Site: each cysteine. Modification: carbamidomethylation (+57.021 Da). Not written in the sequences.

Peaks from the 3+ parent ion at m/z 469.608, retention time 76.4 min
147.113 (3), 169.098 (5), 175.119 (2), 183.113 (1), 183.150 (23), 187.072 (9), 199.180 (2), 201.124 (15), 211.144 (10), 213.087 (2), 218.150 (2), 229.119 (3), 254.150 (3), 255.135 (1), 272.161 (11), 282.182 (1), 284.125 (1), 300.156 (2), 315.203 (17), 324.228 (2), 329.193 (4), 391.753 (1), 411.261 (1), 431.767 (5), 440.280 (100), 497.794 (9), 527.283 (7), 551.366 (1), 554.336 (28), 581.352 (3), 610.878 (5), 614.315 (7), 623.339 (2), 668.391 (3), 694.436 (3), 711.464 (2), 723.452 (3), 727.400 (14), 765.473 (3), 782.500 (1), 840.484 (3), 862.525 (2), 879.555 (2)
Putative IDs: {"ADILDPALLRPGR": "confident, 99%"}
Modifications: none | Calculated mass: 1405.8041 Da | Backbone bonds with an ion: 9 of 12 | Species: Chlamydomonas reinhardtii
Ions assigned: y1 (175.119) | y3 (329.193) | y6 (711.464) | y7 (782.500) | y7²⁺ (391.753) | y8 (879.555) | y8²⁺ (440.280) | y9²⁺ (497.794) | y10²⁺ (554.336) | y11²⁺ (610.878) | y12²⁺ (668.391) | b2 (187.072) | b3 (300.156) | y5-NH3 (581.352) | y6-NH3 (694.436) | y7-NH3 (765.473) | y8-NH3 (862.525) | y8-NH3²⁺ (431.767) | a3 (272.161) | int(PA) (169.098) | int(DI-CO) (201.124) | int(DP) (213.087) | int(DI) (229.119) | int(PAL) (282.182) | int(DPA) (284.125) | int(PALLR) (551.366)

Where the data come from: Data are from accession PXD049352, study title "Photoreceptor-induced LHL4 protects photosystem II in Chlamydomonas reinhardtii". Taxonomy: Chlamydomonas reinhardtii. Enzymatic digestion was performed using trypsin. The instrument used was Orbitrap Exploris 480.